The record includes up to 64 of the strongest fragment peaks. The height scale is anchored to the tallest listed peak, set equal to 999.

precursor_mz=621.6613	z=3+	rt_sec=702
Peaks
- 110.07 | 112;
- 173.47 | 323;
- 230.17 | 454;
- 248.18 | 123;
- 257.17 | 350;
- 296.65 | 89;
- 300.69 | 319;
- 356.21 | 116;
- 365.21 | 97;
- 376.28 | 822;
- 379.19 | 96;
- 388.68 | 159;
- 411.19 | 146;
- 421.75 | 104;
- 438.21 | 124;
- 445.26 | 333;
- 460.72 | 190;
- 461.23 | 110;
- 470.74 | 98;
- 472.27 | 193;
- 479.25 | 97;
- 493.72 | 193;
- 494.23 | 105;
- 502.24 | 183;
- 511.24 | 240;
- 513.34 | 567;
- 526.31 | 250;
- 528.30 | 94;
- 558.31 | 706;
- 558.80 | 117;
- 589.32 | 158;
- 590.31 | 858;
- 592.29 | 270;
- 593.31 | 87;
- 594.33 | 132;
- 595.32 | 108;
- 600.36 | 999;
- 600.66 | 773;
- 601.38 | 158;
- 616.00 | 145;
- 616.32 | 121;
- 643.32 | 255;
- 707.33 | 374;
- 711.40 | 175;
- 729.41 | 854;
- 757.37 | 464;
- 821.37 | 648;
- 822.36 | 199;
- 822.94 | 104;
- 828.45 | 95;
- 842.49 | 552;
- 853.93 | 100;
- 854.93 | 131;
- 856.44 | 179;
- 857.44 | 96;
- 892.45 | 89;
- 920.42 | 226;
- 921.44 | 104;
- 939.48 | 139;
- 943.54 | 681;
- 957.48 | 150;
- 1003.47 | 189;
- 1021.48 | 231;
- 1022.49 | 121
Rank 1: (+229.16)-SGAM(+15.99)DNVTLESHK(+229.16)
Estimated confidence: 0.99
Theoretical neutral mass: 1861.9610 Da
Protein match: Intraflagellar transport protein 144 (IFT144, A9XPA7)
Protein's organism: Chlamydomonas reinhardtii
Order taken from the database: S1-A3
Fragment ions:
600.36 → y3
729.41 → y4
376.28 → y1
943.54 → y6
821.37 → b6
513.34 → y2
842.49 → y5
757.37 → b6-CH4SO
230.17 → cleaved tag
707.33 → b5
257.17 → y2 2+
445.26 → b3
300.69 → y3 2+
592.29 → b4
643.32 → b5-CH4SO
1021.48 → b8
920.42 → b7
472.27 → y6 2+
1003.47 → b8-H2O
711.40 → y4-H2O
957.48 → b8-CH4SO
356.21 → y4-H2O 2+
110.07 → immonium H
421.75 → y5 2+
365.21 → y4 2+
528.30 → b4-CH4SO

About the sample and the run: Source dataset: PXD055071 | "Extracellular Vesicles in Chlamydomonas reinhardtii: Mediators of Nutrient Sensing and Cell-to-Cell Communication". Sample from Chlamydomonas reinhardtii. Experimental condition: material: extracellular vesicles from culture medium. The protease used was trypsin. The peptide ions were fragmented by HCD; the mass spectrometer was Orbitrap Fusion.